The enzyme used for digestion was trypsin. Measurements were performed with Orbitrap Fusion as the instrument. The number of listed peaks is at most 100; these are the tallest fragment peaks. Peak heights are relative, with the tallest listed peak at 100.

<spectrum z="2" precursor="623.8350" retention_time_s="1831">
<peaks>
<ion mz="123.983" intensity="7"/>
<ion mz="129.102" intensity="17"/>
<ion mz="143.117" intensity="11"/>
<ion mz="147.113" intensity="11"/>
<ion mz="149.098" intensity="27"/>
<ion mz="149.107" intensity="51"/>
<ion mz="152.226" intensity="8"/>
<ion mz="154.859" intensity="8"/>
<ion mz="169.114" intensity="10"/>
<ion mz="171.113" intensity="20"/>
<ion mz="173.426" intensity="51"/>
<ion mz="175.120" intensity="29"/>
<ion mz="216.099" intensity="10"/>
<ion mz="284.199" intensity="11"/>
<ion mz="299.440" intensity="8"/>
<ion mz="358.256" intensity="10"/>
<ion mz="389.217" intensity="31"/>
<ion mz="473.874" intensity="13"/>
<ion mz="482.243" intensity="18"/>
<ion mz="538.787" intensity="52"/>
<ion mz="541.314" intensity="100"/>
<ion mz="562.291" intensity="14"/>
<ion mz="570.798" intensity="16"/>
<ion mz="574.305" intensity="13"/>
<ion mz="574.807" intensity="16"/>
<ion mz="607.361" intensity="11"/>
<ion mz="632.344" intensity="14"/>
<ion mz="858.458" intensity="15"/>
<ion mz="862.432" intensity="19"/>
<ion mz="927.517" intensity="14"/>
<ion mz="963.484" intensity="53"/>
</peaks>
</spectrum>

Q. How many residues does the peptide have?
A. The peptide has 12 residues.

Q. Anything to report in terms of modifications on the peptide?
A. Nope.

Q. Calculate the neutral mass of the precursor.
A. 1245.655 Da. Working: subtract the proton mass 1.00728 from the m/z, then multiply by 2.

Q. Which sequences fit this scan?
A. VAITTEKDAGNK
P(correct): 99%

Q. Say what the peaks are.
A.
129.10	y(1)-18
143.12	a(2)
147.11	y(1)
171.11	b(2)
284.20	b(3)
389.22	y(4)
482.24	y(9)(2+)
538.79	y(10)(2+)
574.31	y(11)(2+)
574.81	y(11)(2+)+i
632.34	y(6)
858.46	b(8)
862.43	y(8)
963.48	y(9)